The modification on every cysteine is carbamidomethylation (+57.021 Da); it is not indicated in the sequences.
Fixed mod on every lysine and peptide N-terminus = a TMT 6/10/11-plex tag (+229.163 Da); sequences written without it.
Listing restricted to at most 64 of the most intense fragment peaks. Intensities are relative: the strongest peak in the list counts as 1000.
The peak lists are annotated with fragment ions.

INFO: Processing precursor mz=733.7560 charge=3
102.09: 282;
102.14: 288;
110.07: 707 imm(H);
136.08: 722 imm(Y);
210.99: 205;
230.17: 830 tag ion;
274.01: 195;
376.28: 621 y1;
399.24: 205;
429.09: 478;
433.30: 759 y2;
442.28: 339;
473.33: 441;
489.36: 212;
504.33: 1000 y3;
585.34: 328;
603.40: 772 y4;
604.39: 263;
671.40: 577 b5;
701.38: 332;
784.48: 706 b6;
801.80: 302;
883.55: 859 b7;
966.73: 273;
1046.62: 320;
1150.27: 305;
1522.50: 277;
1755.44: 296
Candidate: GLEAALVYVENAHVAGK
Estimated confidence: secure, 99%
Other contenders: none
PTMs: only the fixed ones | Elemental formula: C94[13C]8H165N23[15N]2O28 | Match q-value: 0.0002 | Protein: Cytoskeleton-associated protein 5 (Ckap5, A0A8I6ALB1) | Protein positions: 68-84 | Precursor neutral mass: 2198.246 Da | Stretches of unproven order: G1-A5, Y8-H13

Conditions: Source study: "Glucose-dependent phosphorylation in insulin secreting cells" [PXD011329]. The sample derives from Rattus norvegicus. The sample: strain: INS-1E; material: cell lysate; medium: Krebs-Ringer bicarbonate HEPES buffer; multiplexed conditions: high glucose 16.7 mM and low glucose 2.5 mM at 5, 30 and 60 min. Proteins were subjected to digestion with trypsin. The mass spectrometer used for acquisition was LTQ Orbitrap Elite.